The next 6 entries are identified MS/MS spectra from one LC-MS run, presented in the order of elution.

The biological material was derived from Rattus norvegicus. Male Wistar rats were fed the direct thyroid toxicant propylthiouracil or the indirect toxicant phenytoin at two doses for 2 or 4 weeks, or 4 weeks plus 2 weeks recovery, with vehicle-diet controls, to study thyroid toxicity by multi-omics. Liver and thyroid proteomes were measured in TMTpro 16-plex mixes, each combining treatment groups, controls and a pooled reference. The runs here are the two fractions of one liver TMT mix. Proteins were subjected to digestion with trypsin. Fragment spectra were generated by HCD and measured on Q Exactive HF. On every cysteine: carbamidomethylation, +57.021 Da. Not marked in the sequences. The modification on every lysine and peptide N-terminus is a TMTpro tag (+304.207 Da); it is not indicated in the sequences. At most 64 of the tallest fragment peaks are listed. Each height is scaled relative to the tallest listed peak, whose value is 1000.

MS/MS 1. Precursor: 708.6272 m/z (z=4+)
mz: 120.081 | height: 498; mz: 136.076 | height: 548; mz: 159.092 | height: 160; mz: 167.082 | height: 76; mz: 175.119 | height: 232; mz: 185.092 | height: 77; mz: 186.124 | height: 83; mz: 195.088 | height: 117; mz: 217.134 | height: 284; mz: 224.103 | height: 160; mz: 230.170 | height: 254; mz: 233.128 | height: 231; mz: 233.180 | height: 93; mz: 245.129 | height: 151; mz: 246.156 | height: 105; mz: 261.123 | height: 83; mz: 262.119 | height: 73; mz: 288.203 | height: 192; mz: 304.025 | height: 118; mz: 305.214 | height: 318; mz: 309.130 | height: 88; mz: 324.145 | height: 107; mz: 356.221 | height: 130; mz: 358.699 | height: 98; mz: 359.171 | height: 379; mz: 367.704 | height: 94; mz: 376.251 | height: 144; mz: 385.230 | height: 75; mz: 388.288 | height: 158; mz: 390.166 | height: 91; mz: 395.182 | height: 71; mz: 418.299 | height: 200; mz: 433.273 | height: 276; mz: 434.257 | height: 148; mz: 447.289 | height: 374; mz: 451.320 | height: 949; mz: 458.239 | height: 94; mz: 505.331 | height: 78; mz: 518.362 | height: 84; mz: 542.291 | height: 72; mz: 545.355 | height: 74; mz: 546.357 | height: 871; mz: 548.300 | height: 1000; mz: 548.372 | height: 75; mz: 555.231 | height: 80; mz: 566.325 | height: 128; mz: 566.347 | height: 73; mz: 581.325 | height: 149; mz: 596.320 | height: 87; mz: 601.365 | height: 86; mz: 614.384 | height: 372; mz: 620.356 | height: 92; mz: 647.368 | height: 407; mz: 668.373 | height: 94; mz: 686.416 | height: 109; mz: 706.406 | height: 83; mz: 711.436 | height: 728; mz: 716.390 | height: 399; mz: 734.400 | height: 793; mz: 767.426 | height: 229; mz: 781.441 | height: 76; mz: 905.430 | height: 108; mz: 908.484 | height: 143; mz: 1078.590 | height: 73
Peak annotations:
451.320	y1 +K
614.384	y2 +Y
711.436	y3 +P
356.221	y3++
433.273	b1 +Q
548.300	b2 +D
647.368	b3 +V
734.400	b4 +S
716.390	b4-H2O
706.406	a4
167.082	internal SP-H2O
185.092	internal SP
195.088	internal HG
217.134	internal PF-CO
233.128	internal PY-CO
245.129	internal PF
261.123	internal PY
262.119	internal FN
309.130	internal HGN
324.145	internal WH
359.171	internal PFN
395.182	internal AWH
458.239	internal PFNV
120.081	imm(F)
136.076	imm(Y)
159.092	imm(W)
305.214	cleaved tag
Top hit: QDVSPFNVVAWHGNYTPYK isolated at M+1 - probable, 90%
Bond coverage: 7 of 18 | Species: Rattus norvegicus

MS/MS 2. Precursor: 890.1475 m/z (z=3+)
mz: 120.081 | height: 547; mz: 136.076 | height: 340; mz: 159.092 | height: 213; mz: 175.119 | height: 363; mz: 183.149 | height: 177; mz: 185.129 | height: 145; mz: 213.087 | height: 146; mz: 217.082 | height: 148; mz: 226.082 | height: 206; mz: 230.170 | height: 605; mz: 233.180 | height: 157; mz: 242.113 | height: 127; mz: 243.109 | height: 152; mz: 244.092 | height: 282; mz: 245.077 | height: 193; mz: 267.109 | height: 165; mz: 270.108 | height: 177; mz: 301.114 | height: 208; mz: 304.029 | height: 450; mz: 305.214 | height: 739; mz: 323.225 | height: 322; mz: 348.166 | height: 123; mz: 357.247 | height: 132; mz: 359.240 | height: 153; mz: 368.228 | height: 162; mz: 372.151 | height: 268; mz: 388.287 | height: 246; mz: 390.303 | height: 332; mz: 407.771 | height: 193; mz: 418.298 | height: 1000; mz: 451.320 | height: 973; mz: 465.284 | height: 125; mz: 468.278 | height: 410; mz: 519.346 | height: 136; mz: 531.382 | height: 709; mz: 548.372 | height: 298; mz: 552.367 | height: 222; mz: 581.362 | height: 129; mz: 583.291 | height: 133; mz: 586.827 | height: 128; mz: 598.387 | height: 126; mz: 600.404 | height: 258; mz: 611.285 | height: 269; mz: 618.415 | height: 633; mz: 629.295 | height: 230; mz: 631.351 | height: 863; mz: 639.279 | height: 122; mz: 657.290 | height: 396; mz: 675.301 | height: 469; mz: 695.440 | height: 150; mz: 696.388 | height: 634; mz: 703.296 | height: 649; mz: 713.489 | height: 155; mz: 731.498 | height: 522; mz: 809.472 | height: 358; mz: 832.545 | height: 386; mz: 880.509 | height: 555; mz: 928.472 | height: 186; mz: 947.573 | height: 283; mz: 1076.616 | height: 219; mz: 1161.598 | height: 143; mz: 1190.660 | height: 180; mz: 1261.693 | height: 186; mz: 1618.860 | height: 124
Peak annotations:
451.320	y1 +K
552.367	y2 +T
928.472	y5 +TCD
468.278	b1 +Y
581.362	b2 +I
696.388	b3 +D
809.472	b4 +L
880.509	b5 +A
136.076	imm(Y)
305.214	cleaved tag
Top hit: YIDLAPNGLLHEVTCDTK isolated at M+1 - probable, 95%
Bond coverage: 8 of 17 | Species: Rattus norvegicus

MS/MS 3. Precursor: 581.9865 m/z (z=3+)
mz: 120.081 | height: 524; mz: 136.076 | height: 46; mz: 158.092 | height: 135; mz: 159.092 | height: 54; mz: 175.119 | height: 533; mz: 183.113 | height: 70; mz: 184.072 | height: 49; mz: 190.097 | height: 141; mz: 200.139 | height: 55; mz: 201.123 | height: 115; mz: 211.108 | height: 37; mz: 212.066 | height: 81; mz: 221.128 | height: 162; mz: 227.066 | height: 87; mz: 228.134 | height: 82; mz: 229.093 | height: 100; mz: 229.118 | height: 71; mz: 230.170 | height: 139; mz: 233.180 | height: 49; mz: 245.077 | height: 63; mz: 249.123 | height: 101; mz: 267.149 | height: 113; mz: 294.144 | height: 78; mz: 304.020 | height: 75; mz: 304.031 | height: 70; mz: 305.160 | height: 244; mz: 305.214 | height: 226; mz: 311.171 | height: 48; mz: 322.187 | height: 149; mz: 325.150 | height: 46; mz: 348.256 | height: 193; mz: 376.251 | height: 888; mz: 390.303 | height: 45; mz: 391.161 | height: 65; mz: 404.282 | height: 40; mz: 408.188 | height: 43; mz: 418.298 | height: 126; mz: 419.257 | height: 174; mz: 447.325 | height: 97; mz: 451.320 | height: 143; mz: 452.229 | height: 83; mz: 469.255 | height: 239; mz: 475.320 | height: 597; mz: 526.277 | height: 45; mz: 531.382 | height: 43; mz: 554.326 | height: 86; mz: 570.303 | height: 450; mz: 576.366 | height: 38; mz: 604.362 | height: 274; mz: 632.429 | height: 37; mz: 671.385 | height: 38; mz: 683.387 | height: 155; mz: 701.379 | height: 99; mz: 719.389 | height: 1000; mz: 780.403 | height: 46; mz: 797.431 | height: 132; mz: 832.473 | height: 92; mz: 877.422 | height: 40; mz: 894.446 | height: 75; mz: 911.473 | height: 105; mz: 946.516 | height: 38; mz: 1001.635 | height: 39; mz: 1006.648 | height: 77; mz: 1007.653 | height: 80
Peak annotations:
175.119	y1 +R
322.187	y2 +F
469.255	y3 +F
570.303	y4 +T
683.387	y5 +L
797.431	y6 +N
911.473	y7 +N
376.251	b1 +A
475.320	b2 +V
604.362	b3 +E
719.389	b4 +D
832.473	b5 +L
946.516	b6 +N
158.092	y1-NH3
305.160	y2-NH3
452.229	y3-NH3
780.403	y6-NH3
894.446	y7-NH3
701.379	b4-H2O
348.256	a1
447.325	a2
576.366	a3
200.139	internal LN-CO
201.123	internal VE-CO
211.108	internal VE-H2O
221.128	internal TF-CO
227.066	internal ED-H2O
228.134	internal LN
229.093	internal NN
229.118	internal VE
245.077	internal ED
249.123	internal TF
120.081	imm(F)
305.214	cleaved tag
Top hit: AVEDLNNLTFFR isolated at M+1 - confident, 99%
Bond coverage: 11 of 11

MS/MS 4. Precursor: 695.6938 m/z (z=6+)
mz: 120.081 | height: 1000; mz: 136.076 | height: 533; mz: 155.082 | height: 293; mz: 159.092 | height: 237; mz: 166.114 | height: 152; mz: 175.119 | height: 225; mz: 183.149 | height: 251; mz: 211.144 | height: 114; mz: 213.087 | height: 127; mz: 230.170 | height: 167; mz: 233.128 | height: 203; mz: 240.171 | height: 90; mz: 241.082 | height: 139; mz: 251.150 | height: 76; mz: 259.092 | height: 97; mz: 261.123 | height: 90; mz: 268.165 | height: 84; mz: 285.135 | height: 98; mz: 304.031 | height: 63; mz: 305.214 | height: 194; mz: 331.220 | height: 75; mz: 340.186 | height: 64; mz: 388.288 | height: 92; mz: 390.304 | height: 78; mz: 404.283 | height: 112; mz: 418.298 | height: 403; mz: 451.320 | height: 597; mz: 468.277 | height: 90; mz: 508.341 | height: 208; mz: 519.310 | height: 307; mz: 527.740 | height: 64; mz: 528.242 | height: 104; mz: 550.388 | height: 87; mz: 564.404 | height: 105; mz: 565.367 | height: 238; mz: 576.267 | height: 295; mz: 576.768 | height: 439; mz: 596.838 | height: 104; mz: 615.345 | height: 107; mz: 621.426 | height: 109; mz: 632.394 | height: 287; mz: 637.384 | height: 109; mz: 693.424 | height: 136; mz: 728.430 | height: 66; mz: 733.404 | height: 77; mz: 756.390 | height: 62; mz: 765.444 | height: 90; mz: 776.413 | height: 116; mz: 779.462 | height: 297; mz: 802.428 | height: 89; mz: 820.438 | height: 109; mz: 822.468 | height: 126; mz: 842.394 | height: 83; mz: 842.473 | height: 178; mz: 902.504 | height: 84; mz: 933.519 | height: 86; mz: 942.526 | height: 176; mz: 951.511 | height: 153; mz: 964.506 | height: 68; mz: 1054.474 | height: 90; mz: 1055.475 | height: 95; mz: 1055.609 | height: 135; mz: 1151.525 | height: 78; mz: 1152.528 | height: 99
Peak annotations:
451.320	y1 +K
508.341	y2 +G
637.384	y3 +E
765.444	y4 +Q
902.504	y5 +H
756.390	y10++
404.283	b1 +V
519.310	b2 +D
632.394	b3 +L
779.462	b4 +F
942.526	b5 +Y
1055.609	b6 +L
596.838	b7++ +H
776.413	b10++ +FPD
340.186	internal PIE
120.081	imm(F)
136.076	imm(Y)
305.214	cleaved tag
Top hit: VDLFYLHFPDHGTPIEETLQACHQLHQEGK isolated at M+1 - probable, 90%
Bond coverage: 14 of 29 | Species: Rattus norvegicus

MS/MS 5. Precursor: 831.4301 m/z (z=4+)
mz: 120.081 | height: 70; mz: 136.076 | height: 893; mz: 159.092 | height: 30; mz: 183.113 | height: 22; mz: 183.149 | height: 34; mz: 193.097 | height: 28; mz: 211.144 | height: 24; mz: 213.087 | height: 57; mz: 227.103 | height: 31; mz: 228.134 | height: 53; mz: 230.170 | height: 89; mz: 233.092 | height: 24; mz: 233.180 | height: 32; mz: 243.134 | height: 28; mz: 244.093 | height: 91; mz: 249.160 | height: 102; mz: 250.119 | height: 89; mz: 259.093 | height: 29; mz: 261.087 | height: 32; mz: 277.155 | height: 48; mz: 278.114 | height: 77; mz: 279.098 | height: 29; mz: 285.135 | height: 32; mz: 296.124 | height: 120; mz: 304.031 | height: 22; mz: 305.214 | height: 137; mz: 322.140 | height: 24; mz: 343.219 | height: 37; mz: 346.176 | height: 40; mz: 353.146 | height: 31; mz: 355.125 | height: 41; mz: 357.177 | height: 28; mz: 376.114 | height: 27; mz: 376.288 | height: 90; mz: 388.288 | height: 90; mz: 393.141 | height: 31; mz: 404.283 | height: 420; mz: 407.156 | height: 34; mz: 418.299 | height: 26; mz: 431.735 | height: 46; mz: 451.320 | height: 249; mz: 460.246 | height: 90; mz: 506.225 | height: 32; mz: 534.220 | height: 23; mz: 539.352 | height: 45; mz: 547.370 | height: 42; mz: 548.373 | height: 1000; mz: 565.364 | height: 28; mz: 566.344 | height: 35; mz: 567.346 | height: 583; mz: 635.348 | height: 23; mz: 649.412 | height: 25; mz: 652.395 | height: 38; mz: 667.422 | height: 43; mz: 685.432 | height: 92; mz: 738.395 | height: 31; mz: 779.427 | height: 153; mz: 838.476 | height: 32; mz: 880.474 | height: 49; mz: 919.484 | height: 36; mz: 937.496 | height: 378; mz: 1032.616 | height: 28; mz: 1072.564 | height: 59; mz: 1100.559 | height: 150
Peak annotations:
451.320	y1 +K
548.373	y2 +P
685.432	y3 +H
343.219	y3++
1032.616	y6 +SLF
738.395	y10++
404.283	b1 +V
567.346	b2 +Y
779.427	b4 +PD
880.474	b5 +T
937.496	b6 +G
1100.559	b7 +Y
667.422	y3-H2O
919.484	b6-H2O
376.288	a1
539.352	a2
1072.564	a7
213.087	internal PD
228.134	internal IN
243.134	internal LE
244.093	internal DQ
249.160	internal YI-CO
250.119	internal NY-CO
259.093	internal EE
277.155	internal YI
278.114	internal NY
279.098	internal YD
285.135	internal FH
322.140	internal TGY
357.177	internal DQL
393.141	internal NYD
407.156	internal YDQ
506.225	internal INYD
534.220	internal PDTGY
120.081	imm(F)
136.076	imm(Y)
305.214	cleaved tag
Top hit: VYPDTGYINYDQLEENASLFHPK isolated at M+1 - confident, 98%
Bond coverage: 11 of 22 | Species: Rattus norvegicus

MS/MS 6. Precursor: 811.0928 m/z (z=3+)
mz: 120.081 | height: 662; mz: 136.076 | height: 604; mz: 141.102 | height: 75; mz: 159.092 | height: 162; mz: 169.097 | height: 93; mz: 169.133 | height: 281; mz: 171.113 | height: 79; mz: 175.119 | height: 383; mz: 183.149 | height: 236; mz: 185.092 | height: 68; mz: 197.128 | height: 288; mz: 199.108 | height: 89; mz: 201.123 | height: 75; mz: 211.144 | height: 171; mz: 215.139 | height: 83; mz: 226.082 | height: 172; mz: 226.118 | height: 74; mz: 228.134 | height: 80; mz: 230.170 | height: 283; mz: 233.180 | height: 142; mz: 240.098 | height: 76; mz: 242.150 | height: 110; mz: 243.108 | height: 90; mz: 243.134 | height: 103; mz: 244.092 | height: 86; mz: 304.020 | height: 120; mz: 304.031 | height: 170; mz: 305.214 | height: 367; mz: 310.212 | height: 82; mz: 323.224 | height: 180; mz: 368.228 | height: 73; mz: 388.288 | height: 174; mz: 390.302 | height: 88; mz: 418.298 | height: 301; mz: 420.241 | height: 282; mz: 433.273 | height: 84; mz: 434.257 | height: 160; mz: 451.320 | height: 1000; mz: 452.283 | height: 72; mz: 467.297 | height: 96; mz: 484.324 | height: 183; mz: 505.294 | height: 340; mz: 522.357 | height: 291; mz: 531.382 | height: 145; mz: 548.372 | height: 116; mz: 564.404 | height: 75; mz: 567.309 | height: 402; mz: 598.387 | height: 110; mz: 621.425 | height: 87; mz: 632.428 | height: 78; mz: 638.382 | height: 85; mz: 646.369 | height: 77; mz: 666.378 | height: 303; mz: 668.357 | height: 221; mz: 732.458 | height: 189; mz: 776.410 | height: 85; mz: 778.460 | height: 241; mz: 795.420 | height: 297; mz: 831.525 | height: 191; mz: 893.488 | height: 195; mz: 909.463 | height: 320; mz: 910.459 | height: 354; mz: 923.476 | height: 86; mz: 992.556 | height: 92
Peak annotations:
175.119	y1 +R
484.324	y4 +PVL
778.460	y6 +FF
893.488	y7 +D
992.556	y8 +V
420.241	b1 +D
567.309	b2 +F
666.378	b3 +V
795.420	b4 +E
909.463	b5 +N
467.297	y4-NH3
923.476	y17-H2O++
638.382	a3
243.108	internal GNA
310.212	internal PVL
120.081	imm(F)
305.214	cleaved tag
910.459	b5 iso1
Top hit: DFVENVTSGNAVDFFPVLR isolated at M+1 - confident, 98%
Bond coverage: 10 of 18 | Species: Rattus norvegicus